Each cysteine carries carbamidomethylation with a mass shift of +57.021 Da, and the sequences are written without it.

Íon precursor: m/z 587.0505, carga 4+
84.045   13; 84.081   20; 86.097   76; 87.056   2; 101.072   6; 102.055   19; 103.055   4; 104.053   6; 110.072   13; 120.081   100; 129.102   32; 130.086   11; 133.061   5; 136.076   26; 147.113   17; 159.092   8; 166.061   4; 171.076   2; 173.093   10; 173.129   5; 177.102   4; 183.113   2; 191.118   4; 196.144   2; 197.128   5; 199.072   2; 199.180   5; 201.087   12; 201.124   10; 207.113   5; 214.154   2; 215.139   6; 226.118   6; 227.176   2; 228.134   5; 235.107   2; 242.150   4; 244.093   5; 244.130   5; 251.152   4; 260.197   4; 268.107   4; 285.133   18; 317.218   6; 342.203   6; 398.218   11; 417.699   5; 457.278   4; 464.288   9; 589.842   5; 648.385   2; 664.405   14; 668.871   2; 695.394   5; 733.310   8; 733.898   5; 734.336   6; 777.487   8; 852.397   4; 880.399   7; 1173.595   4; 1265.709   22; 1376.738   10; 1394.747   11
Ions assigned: 147.113 is y1; 260.197 is y2; 317.218 is y3; 464.288 is y4; 664.405 is y6; 777.487 is y7; 589.842 is y11^2; 1265.709 is y12; 1394.747 is y13; 285.133 is b2; 398.218 is b3; 880.399 is b7; 129.102 is y1-18; 130.086 is y1-17; 1376.738 is y13-18; 173.093 is internal-AE-28; 173.129 is internal-IS-28; 183.113 is internal-IS-18; 201.087 is internal-AE; 201.124 is internal-IS; 244.130 is internal-DK; 251.152 is internal-HL; 84.045 is imm. E-18; 84.081 is imm. K-17; 86.097 is imm. L/I; 102.055 is imm. E; 110.072 is imm. H; 120.081 is imm. F; 136.076 is imm. Y
First choice: FHLYDGFAESGTDKISIFGLK, 0.99
Error: -0.4 ppm; Intensity explained: 76%; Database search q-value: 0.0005; Protein match: MACPF domain-containing protein (NEMVEDRAFT_v1g196263, A7RF41); Residues: 611-631; Precursor neutral mass: 2344.173 Da; Order not shown by the fragments: F1-H2, Y4-F7, G11-K14, S16-I17

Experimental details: Species of origin: Nematostella vectensis. Protease for the digest: trypsin. Analysis was carried out on Q Exactive. Fragments with a clear isotope pattern were recalculated as singly charged ions.